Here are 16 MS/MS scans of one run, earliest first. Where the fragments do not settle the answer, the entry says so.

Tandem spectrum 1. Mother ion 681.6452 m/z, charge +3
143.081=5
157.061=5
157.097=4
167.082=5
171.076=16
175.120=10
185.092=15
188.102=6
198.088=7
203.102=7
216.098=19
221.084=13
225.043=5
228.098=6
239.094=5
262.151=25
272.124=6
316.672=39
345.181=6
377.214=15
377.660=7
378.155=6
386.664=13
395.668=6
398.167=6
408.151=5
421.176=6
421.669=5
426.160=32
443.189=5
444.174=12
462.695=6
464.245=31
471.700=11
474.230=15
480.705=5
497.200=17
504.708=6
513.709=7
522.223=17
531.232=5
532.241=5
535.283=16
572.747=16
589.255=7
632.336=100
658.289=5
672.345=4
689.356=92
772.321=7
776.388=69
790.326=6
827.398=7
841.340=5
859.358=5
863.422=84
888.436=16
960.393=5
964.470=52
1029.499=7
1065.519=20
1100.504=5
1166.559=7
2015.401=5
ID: not identified
Neutral mass: 2041.914 Da

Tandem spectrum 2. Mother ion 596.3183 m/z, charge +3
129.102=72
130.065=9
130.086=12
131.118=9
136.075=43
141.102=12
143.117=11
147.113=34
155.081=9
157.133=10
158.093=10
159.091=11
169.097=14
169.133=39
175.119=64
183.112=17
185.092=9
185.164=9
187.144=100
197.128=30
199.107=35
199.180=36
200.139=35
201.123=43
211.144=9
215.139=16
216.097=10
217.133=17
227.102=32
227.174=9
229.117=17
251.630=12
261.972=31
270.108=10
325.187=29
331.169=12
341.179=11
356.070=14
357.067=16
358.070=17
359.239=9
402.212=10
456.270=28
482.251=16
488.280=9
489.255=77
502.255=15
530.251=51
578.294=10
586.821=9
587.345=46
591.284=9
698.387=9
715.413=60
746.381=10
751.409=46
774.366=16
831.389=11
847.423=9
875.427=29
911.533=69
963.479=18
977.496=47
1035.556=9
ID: RNC[Carbamidomethyl]VPFTPVQVEAIR picked at isotope +1, probability 99%
PTMs: carbamidomethylation on C3 | Formula: C78H128N24O22S | Neutral mass: 1785.933 Da (M+1 peak)
Annotated peaks: 158.093 (y1-NH3), 175.119 (y1), 216.097 (b3++), 325.187 (internal PVQ), 359.239 (y3), 456.270 (y8++), 488.280 (y4), 502.255 (a4), 530.251 (b4), 587.345 (y5), 698.387 (y6-NH3), 715.413 (y6), 746.381 (a6), 774.366 (b6), 847.423 (a7), 875.427 (b7), 911.533 (y8)

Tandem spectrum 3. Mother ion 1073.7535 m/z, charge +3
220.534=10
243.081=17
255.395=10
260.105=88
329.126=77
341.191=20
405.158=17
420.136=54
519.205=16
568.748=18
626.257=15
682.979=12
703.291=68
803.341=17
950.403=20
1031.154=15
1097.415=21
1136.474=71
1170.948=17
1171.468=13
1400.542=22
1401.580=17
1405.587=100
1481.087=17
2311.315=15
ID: VC[Carbamidomethyl]C[Carbamidomethyl]PFNTFGPDC[Carbamidomethyl]QAC[Carbamidomethyl]PGN[Deamidated]GEFSC[Carbamidomethyl]SQHGK, probability 90%
PTMs: carbamidomethylation on C2, carbamidomethylation on C3, carbamidomethylation on C12, carbamidomethylation on C15, deamidation on N18 and carbamidomethylation on C23 | Formula: C132H191N39O46S5 | Neutral mass: 3218.239 Da
Annotated peaks: 260.105 (b2), 329.126 (internal AC[Carbamidomethyl]P), 341.191 (y3), 405.158 (internal C[Carbamidomethyl]PF), 420.136 (b3), 568.748 (y10++), 626.257 (y11++), 703.291 (y13++), 803.341 (y7), 950.403 (y8), 1097.415 (y20++), 1136.474 (y10), 1170.948 (y21++), 1400.542 (y25++), 1405.587 (y13)

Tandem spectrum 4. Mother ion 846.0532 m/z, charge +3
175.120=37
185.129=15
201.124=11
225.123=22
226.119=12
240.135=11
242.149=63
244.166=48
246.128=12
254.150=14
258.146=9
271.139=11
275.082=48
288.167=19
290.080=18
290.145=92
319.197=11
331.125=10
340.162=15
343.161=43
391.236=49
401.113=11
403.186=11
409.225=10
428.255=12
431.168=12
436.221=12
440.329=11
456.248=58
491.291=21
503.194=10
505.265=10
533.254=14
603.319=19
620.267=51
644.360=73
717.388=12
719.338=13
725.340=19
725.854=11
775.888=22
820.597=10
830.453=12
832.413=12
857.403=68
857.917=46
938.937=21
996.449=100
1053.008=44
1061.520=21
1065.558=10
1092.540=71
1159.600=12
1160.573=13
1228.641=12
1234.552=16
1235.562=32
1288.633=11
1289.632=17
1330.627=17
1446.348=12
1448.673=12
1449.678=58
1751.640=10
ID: GVNC[Carbamidomethyl]IDYYTGGDKPYLVSGADDR picked at isotope +1, probability 99%
PTMs: carbamidomethylation on C4 | Formula: C109H163N29O39S | Neutral mass: 2535.138 Da (M+1 peak)
Annotated peaks: 175.120 (y1), 271.139 (b3), 290.145 (y2), 331.125 (internal TGGD), 431.168 (b4), 503.194 (internal NC[Carbamidomethyl]ID), 620.267 (y6), 719.338 (y7), 725.340 (y14++), 775.888 (y15++), 832.413 (y8), 857.403 (y16++), 938.937 (y17++), 996.449 (y18++), 1053.008 (y19++), 1092.540 (y10), 1449.678 (y14)

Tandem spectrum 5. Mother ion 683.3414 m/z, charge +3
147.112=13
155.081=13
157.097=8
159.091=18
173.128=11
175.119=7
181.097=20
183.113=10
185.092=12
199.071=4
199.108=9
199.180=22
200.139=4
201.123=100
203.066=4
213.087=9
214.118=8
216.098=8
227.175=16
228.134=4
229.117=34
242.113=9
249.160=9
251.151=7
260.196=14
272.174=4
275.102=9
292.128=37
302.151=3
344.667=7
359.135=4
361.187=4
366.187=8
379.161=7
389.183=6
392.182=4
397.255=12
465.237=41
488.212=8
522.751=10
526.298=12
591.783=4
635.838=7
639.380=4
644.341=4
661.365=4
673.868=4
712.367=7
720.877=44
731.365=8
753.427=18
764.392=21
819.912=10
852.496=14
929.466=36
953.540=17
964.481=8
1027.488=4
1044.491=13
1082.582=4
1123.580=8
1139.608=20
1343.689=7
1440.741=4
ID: DLYQSPGFGETVNIEHIK picked at isotope +1, probability 98%
PTMs: none | Formula: C92H139N23O30 | Neutral mass: 2047.002 Da (M+1 peak)
Annotated peaks: 147.112 (y1), 155.081 (internal PG), 157.097 (internal SP-CO), 185.092 (internal SP), 200.139 (internal NI-CO), 201.123 (a2), 214.118 (internal VN), 216.098 (internal QS), 228.134 (internal NI), 229.117 (b2), 242.113 (internal SPG), 251.151 (internal HI), 260.196 (y2), 292.128 (internal YQ), 302.151 (internal PGF), 379.161 (internal YQS), 389.183 (internal SPGF), 392.182 (b3), 397.255 (y3), 488.212 (internal PGFGE), 526.298 (y4), 639.380 (y5), 712.367 (y13-NH3++), 720.877 (y13++), 753.427 (y6), 764.392 (y14++), 819.912 (y15-NH3++), 852.496 (y7), 953.540 (y8), 1082.582 (y9), 1139.608 (y10), 1343.689 (y12), 1440.741 (y13)

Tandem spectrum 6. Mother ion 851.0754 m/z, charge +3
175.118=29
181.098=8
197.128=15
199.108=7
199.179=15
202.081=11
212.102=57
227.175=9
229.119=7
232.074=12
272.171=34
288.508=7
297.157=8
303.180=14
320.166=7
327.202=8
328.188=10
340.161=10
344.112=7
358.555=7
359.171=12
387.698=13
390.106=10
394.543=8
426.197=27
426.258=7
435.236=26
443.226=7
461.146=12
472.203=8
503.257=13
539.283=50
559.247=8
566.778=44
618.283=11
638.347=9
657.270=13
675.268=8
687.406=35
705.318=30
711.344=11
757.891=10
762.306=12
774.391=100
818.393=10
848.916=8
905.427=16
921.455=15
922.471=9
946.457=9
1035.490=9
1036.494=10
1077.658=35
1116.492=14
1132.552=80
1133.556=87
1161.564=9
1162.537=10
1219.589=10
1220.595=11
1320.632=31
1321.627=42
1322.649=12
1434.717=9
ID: AC[Carbamidomethyl]GGDLTSPTGVITSPNFPNQYPR picked at isotope +2, probability 99%
PTMs: carbamidomethylation on C2 | Formula: C110H169N31O37S | Neutral mass: 2550.204 Da (M+2 peak)
Annotated peaks: 175.118 (y1), 232.074 (b2), 272.171 (y2), 340.161 (internal PNQ), 359.171 (internal PNF), 387.698 (y6++), 390.106 (internal C[Carbamidomethyl]GGD), 435.236 (y3), 461.146 (b5), 566.778 (y9++), 657.270 (b7-H2O), 675.268 (b7), 757.891 (y13-H2O++), 762.306 (b8), 774.391 (y6), 921.455 (y7), 1035.490 (y8), 1036.494 (y8 iso1), 1116.492 (b12), 1132.552 (y9), 1133.556 (y9 iso1), 1219.589 (y10), 1220.595 (y10 iso1), 1320.632 (y11), 1321.627 (y11 iso1)

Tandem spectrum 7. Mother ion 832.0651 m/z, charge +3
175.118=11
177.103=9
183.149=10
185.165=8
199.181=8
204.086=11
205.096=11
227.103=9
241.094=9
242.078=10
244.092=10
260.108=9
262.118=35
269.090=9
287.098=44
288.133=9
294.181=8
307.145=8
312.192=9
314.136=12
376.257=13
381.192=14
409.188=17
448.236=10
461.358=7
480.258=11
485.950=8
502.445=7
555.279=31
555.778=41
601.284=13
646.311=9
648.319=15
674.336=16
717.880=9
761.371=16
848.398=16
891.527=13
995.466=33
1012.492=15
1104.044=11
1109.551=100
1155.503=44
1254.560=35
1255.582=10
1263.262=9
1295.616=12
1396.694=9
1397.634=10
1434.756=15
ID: N[Deamidated]GNPTDLSSPITWPEYTQDTKK picked at isotope +1, probability 70%; NGN[Deamidated]PTDLSSPITWPEYTQDTKK picked at isotope +1, probability 15%
Neutral mass: 2493.173 Da (M+1 peak)
Annotated peaks (top candidate): 269.090 (b3-H2O), 287.098 (b3), 294.181 (internal PIT-H2O), 312.192 (internal PIT), 314.136 (internal PTD), 376.257 (y3), 555.279 (y9++), 555.778 (y9++ iso1), 601.284 (internal PTDLSS), 648.319 (y10++), 995.466 (y8-NH3), 1012.492 (y8), 1104.044 (y19++), 1109.551 (y9), 1295.616 (y10), 1396.694 (y11)

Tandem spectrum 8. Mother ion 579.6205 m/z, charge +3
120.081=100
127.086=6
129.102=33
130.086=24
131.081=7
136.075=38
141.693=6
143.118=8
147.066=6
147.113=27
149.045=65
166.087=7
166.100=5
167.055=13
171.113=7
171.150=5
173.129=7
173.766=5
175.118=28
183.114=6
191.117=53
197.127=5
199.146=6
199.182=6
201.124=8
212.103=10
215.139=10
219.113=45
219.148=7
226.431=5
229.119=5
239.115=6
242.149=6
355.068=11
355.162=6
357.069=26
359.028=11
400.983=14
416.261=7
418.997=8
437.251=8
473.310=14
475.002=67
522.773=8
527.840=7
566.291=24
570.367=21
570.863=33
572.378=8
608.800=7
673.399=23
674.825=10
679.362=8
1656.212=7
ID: AFVAMGDYDGHVGLGVK picked at isotope +1, probability 90%
PTMs: none | Formula: C78H118N20O23S | Neutral mass: 1735.840 Da (M+1 peak)
Annotated peaks: 120.081 (imm. F), 129.102 (y1-H2O), 130.086 (y1-NH3), 136.075 (imm. Y), 147.113 (y1), 191.117 (a2), 219.113 (b2), 473.310 (y5), 522.773 (y10++), 572.378 (y6), 608.800 (y12++)

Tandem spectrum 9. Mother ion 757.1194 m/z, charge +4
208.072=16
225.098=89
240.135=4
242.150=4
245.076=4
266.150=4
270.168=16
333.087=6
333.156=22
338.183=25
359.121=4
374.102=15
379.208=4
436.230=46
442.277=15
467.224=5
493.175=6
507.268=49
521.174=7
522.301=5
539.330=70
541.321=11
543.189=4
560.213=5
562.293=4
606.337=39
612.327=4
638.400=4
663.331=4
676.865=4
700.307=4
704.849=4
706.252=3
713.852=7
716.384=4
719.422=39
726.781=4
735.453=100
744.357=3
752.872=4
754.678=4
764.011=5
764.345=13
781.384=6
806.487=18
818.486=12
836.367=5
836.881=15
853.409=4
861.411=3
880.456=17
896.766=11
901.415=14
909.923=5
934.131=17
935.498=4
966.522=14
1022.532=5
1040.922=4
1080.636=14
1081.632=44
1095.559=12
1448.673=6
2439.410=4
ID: SHLEYRPVIDDTMDEKEC[Carbamidomethyl]APVPPAVR picked at isotope +1, probability 99%
PTMs: carbamidomethylation on C18 | Formula: C130H206N36O43S2 | Neutral mass: 3024.448 Da (M+1 peak)
Annotated peaks: 225.098 (b2), 245.076 (internal DE), 266.150 (internal PPA), 270.168 (y5++), 338.183 (b3), 442.277 (y4), 467.224 (b4), 522.301 (y5-NH3), 539.330 (y5), 612.327 (y11++), 638.400 (y6), 663.331 (b11++), 676.865 (y12++), 704.849 (b12-H2O++), 713.852 (b12++), 735.453 (y7), 764.011 (b19+++), 764.345 (b19+++ iso1), 806.487 (y8), 836.881 (b14++), 853.409 (y22+++), 901.415 (b15++), 934.131 (y24+++), 966.522 (y9), 1095.559 (y10)

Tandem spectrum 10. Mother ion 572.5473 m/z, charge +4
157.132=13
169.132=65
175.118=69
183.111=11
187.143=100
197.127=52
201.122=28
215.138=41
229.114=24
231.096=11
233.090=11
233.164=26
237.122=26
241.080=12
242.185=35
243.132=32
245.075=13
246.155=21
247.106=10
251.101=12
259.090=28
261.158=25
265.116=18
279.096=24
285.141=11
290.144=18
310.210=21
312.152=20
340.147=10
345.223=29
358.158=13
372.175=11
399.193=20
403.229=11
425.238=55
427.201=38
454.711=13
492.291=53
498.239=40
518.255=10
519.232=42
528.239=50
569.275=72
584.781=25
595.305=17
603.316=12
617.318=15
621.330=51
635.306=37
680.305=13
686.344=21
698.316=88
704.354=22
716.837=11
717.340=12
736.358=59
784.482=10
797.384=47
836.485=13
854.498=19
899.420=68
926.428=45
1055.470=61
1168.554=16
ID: LKPVLDSTYTIEEVEAAHDR picked at isotope +1, probability 99%
PTMs: none | Formula: C100H160N26O35 | Neutral mass: 2286.160 Da (M+1 peak)
Annotated peaks: 169.132 (internal PV-CO), 175.118 (y1), 187.143 (internal TI-CO), 197.127 (internal PV), 215.138 (internal TI), 231.096 (internal EE-CO), 237.122 (internal TY-CO), 241.080 (internal EE-H2O), 242.185 (b2), 243.132 (internal IE), 247.106 (internal TY-H2O), 259.090 (internal EE), 265.116 (internal TY), 285.141 (y5++), 290.144 (y2), 310.210 (internal PVL), 340.147 (internal EEV-H2O), 358.158 (internal EEV), 372.175 (internal IEE), 399.193 (y7++), 425.238 (internal PVLD), 427.201 (y3), 454.711 (y8-H2O++), 498.239 (y4), 519.232 (y9-H2O++), 528.239 (y9++), 569.275 (y5), 584.781 (y10++), 635.306 (y11++), 680.305 (y6-H2O), 698.316 (y6), 716.837 (y12++), 717.340 (y12++ iso1), 797.384 (y7), 836.485 (b8-H2O), 854.498 (b8), 926.428 (y8), 1055.470 (y9), 1168.554 (y10)

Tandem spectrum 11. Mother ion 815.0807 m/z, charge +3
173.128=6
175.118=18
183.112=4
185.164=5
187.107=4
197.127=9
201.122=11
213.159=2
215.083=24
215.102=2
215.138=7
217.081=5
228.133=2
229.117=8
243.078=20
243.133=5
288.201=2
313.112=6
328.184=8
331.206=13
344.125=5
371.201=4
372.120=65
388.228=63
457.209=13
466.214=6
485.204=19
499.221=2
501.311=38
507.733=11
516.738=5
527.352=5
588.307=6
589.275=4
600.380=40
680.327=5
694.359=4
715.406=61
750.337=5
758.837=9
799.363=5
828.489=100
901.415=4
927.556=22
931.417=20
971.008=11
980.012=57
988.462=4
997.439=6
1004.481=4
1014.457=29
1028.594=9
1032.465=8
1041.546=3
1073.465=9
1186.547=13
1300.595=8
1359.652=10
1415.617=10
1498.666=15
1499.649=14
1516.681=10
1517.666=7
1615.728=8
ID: C[Pyro-carbamidomethyl]VEIPYRGDINDTVLDVLGGVR, probability 75%
Neutral mass: 2442.220 Da
Annotated peaks: 173.128 (internal TV-CO), 175.118 (y1), 183.112 (internal TV-H2O), 185.164 (internal VL-CO), 187.107 (internal DV-CO), 201.122 (internal TV), 213.159 (internal VL), 215.083 (a2), 215.102 (internal DV), 215.138 (internal EI-CO), 217.081 (internal DT), 228.133 (internal IN), 229.117 (internal VE), 243.078 (b2), 243.133 (internal EI), 328.184 (internal VLD), 331.206 (y3), 344.125 (a3), 371.201 (y4-NH3), 372.120 (b3), 388.228 (y4), 457.209 (a4), 485.204 (b4), 501.311 (y5), 600.380 (y6), 715.406 (y7), 758.837 (b13++), 799.363 (b14-H2O++), 828.489 (y8), 901.415 (b7), 927.556 (y9), 971.008 (y18-H2O++), 980.012 (y18++), 1073.465 (b9), 1186.547 (b10), 1300.595 (b11), 1415.617 (b12), 1498.666 (b13-H2O), 1499.649 (b13-NH3), 1615.728 (b14)

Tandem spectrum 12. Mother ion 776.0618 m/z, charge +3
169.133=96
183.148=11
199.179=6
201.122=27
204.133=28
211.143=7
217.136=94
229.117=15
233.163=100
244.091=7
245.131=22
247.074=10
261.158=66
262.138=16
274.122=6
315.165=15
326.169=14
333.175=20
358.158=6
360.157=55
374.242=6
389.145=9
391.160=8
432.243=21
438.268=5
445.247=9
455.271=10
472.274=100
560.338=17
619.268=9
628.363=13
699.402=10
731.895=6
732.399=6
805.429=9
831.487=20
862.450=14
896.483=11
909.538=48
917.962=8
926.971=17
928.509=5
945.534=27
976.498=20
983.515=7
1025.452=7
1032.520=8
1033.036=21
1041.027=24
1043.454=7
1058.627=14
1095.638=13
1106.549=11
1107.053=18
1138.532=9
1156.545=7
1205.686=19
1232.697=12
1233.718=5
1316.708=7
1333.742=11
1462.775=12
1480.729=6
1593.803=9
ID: IMDIENFEQFLNGTIKVEGK picked at isotope +1, probability 99%
PTMs: none | Formula: C104H165N25O33S | Neutral mass: 2325.164 Da (M+1 peak)
Annotated peaks: 204.133 (y2), 217.136 (a2), 245.131 (b2), 315.165 (y3-H2O), 333.175 (y3), 358.158 (internal DIE), 360.157 (b3), 391.160 (internal ENF), 432.243 (y4), 560.338 (y5), 731.895 (y13++), 732.399 (y13++ iso1), 805.429 (y14++), 831.487 (y8), 862.450 (y15++), 917.962 (y16-H2O++), 926.971 (y16++), 928.509 (y9-NH3), 945.534 (y9), 983.515 (y17++), 1032.520 (y18-NH3++), 1041.027 (y18++), 1106.549 (y19++), 1107.053 (y19++ iso1), 1205.686 (y11), 1316.708 (y12-NH3), 1333.742 (y12), 1462.775 (y13)

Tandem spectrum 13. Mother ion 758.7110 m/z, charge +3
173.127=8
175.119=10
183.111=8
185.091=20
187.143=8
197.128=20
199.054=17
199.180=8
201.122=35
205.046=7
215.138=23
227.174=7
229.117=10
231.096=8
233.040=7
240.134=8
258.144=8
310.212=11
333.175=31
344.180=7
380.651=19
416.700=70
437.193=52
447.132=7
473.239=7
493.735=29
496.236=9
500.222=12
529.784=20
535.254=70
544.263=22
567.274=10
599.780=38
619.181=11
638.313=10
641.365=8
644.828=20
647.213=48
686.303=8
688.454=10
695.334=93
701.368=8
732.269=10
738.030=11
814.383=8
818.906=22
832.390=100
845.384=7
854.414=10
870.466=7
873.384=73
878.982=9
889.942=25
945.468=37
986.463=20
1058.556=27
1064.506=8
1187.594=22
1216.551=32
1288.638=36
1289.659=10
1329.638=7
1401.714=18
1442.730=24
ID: M[Oxidation]MAD[Dehydrated]AEIILTELIHGAAYGEK, probability 70%; MM[Oxidation]AD[Dehydrated]AEIILTELIHGAAYGEK, probability 10%
These differ only in where the modification sits.
Neutral mass: 2273.111 Da
Annotated peaks (top candidate): 187.143 (internal LT-CO), 197.128 (internal LT-H2O), 199.180 (internal II-CO), 215.138 (internal LT), 227.174 (internal II), 231.096 (internal TE), 258.144 (y2-H2O), 333.175 (y3), 344.180 (internal LTE), 416.700 (y8++), 447.132 (b4), 473.239 (y9++), 496.236 (y4), 529.784 (y10++), 567.274 (y5), 638.313 (y6), 644.828 (y12++), 647.213 (b6), 695.334 (y7), 701.368 (y13++), 814.383 (y8-H2O), 818.906 (b15++), 832.390 (y8), 845.384 (a8), 854.414 (b16++), 870.466 (y16-NH3++), 873.384 (b8), 878.982 (y16++), 889.942 (b17++), 945.468 (y9), 986.463 (b9), 1058.556 (y10), 1064.506 (b20++), 1187.594 (y11), 1216.551 (b11), 1288.638 (y12), 1329.638 (b12), 1401.714 (y13), 1442.730 (b13)

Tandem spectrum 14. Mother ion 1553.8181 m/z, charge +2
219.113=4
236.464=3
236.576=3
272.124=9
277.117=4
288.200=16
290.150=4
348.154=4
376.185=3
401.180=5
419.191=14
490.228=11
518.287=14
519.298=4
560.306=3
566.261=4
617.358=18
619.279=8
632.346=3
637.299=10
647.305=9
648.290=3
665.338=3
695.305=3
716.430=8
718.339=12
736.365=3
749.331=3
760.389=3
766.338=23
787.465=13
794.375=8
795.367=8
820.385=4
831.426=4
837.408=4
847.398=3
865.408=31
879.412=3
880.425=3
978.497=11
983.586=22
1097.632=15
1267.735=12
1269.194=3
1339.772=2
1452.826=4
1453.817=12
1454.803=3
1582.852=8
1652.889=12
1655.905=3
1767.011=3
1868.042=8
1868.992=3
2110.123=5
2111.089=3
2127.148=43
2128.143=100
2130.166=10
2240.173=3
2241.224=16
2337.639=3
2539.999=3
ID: AFAEAFEVIPYTLAENAGLNPVAVVTELR picked at isotope +2, probability 75%; AFAEAFEVIPYTLAEN[Deamidated]AGLNPVAVVTELR picked at isotope +1, probability 25%
The 1 Da shift has two readings: isotope or deamidation.
Neutral mass: 3105.622 Da (M+2 peak)
Annotated peaks (top candidate): 219.113 (b2), 272.124 (internal AEA), 277.117 (internal FE), 288.200 (y2), 290.150 (b3), 348.154 (internal FAE), 376.185 (internal FEV), 401.180 (b4-H2O), 419.191 (b4), 490.228 (b5), 518.287 (y4), 617.358 (y5), 619.279 (b6-H2O), 637.299 (b6), 716.430 (y6), 766.338 (b7), 787.465 (y7), 837.408 (a8), 847.398 (b8-H2O), 865.408 (b8), 978.497 (b9), 983.586 (y9), 1097.632 (y10), 1267.735 (y12), 1452.826 (y14), 1453.817 (y14 iso1), 1652.889 (y16), 2110.123 (y20-NH3), 2127.148 (y20), 2128.143 (y20 iso1)

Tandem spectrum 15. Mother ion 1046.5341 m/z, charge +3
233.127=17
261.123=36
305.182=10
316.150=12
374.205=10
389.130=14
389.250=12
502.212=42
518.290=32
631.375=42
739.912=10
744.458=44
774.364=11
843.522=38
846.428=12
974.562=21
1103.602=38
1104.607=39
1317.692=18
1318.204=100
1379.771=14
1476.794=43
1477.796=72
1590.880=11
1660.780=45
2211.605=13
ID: LSDADPLDYDRVADLPYLEMVILETLR picked at isotope +2, probability 90%
PTMs: none | Formula: C140H223N33O46S | Neutral mass: 3136.580 Da (M+2 peak)
Annotated peaks: 233.127 (internal PY-CO), 261.123 (internal PY), 316.150 (b3), 374.205 (internal LPY), 389.130 (internal SDAD), 389.250 (y3), 502.212 (b5), 518.290 (y4), 631.375 (y5), 744.458 (y6), 843.522 (y7), 974.562 (y8), 1103.602 (y9), 1104.607 (y9 iso1), 1317.692 (y22++), 1318.204 (y22++ iso1), 1379.771 (y11), 1476.794 (y12), 1477.796 (y12 iso1)

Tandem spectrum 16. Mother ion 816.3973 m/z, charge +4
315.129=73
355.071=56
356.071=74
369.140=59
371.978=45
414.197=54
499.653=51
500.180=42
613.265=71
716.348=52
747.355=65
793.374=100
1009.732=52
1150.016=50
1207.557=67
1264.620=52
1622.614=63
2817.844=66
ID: NAEVAENIFLLFSELAEYDEGIEEMGSLK picked at isotope +2, probability 60%
Neutral mass: 3261.560 Da (M+2 peak)
Annotated peaks: 315.129 (b3), 414.197 (b4), 793.374 (y7), 1207.557 (y11)

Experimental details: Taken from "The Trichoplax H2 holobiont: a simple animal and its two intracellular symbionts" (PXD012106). The analysed material came from Trichoplax sp. H2. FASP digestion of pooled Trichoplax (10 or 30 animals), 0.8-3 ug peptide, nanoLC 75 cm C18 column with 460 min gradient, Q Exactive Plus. Experimental condition: material: whole animals. The peptides result from digestion with trypsin. Method used for fragmentation: HCD.